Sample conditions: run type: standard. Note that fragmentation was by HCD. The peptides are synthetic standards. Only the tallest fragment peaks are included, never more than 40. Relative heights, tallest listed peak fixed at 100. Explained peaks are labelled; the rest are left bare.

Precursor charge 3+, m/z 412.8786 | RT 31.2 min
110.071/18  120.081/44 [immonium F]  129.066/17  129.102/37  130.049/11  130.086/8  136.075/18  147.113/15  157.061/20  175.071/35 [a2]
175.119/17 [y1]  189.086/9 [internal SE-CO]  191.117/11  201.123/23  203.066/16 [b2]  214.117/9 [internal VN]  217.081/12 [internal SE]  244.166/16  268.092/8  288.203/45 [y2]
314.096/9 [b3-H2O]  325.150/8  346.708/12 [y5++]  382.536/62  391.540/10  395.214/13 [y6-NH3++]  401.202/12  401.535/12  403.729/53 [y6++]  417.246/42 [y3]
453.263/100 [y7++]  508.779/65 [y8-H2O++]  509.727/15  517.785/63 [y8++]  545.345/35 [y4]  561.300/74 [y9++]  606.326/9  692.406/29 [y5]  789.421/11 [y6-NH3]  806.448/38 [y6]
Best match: DSEVNFKELR
Confidence: confident
PTMs: none; Molecular formula: C53H85N15O19; Precursor mass error: -0.5 ppm; Explained intensity: 69%; Stretches of unproven order: none